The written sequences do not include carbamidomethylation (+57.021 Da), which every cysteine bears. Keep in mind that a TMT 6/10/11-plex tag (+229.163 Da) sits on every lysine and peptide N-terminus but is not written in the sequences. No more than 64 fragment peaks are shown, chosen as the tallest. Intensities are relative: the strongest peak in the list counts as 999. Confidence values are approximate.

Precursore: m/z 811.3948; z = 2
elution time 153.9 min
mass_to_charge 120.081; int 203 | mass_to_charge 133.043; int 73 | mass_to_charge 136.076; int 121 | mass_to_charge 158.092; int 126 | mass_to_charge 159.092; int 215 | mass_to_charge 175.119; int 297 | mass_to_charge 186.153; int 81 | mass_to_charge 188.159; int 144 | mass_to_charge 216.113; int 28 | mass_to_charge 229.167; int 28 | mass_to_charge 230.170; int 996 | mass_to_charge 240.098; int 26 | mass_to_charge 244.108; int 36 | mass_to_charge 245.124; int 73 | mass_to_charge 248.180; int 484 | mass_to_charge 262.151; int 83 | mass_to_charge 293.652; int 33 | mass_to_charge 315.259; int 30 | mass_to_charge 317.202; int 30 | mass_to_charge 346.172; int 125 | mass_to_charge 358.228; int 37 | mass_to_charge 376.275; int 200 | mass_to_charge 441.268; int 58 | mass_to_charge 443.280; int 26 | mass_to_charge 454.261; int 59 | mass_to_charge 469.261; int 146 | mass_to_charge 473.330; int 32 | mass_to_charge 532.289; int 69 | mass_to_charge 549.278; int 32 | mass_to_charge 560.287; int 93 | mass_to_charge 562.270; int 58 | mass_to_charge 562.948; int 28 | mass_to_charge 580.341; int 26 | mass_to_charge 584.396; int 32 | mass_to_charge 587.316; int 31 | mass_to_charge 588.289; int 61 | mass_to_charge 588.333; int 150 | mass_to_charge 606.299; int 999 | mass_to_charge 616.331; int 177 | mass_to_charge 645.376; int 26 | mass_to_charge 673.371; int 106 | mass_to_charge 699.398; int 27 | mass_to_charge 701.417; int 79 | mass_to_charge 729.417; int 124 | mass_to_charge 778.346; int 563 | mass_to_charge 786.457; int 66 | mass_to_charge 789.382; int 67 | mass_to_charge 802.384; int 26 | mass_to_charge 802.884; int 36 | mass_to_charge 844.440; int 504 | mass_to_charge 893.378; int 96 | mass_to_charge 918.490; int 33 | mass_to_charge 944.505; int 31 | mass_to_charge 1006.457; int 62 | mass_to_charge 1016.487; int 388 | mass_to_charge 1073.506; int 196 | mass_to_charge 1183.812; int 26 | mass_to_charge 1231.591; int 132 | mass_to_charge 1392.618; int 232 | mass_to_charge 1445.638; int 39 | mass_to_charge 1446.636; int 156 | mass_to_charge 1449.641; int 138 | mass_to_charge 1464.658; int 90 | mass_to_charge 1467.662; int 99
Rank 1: E[Dehydrated]QFLDGDGWTSR
Est. probability: 0.85
Close rivals: none of these (0.15)
Mods: dehydration on E1
Monoisotopic mass: 1620.7735 Da
Precursor error: +0.9 ppm
Intensity explained: 66%
Cleavages seen: 8 of 11
Residues whose order the peaks leave open: E1-Q2, G6-D7, W9-T10
Matched peaks: imm F at 120.081, y1-NH3+ at 158.092, imm W at 159.092, y1+ at 175.119, int(GW-CO) at 216.113, cleaved tag at 230.170, int(GW) at 244.108, y2-NH3+ at 245.124, y2+ at 262.151, y3-NH3+ at 346.172, a2+ at 441.268, b2+ at 469.261, y4+ at 549.278, y5-H2O+ at 588.289, a3+ at 588.333, y5+ at 606.299, b3+ at 616.331, a4+ at 701.417, b4+ at 729.417, y7+ at 778.346, precursor-H2O++ at 802.384, precursor-NH3++ at 802.884, b5+ at 844.440, y8+ at 893.378, y9+ at 1006.457, b7+ at 1016.487, b8+ at 1073.506

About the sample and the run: Species of origin: Homo sapiens. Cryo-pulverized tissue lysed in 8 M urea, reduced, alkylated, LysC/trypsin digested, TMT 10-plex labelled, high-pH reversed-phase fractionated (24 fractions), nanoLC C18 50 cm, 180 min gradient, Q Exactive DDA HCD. Recorded for this sample: material: lung tissue; clinical group: never-smoker lung adenocarcinoma without EGFR or ALK alteration; extract: tryptic peptides, high-pH reversed-phase fraction, global proteome; fraction: 18. Proteins were proteolysed with trypsin. Setup: Q Exactive, HCD.